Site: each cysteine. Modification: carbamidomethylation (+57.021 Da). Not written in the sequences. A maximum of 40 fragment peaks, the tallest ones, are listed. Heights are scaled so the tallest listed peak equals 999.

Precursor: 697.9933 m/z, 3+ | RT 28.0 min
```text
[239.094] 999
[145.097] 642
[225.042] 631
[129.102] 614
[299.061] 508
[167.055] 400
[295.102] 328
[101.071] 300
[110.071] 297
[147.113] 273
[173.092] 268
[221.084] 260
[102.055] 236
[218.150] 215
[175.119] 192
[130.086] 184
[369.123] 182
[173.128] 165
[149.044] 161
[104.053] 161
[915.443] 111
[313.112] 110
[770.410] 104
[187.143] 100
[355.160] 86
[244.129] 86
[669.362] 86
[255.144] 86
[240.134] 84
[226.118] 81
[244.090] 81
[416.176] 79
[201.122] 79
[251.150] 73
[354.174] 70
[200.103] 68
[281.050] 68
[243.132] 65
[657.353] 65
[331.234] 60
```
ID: TAQDKIEEMEM(+15.99)TNSHLAK
Reliability: 0.55
Also possible: TAQDKIEEM(+15.99)EMTNSHLAK 0.45
Source protein: Leucine-rich repeat flightless-interacting protein 2 (Lrrfip2, Q91WK0)
Protein positions: 382-399
Interpreted peaks for the leading candidate:
y1 +K	147.11
y2 +A	218.15
y3 +L	331.23
y6 +NSH	669.36
y7 +T	770.41
b2 +TA	173.09
b4 +QD	416.18
b6 +KI	657.35
b8 +EE	915.44
y1-H2O	129.10
y1-NH3	130.09
y2-NH3	201.12
a2	145.10
imm. Q	101.07
imm. E	102.06
imm. M	104.05
imm. H	110.07

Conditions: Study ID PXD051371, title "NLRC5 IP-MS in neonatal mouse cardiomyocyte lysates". Species: Mus musculus. The digestion used trypsin. Instrument and fragmentation method: Q Exactive HF, HCD.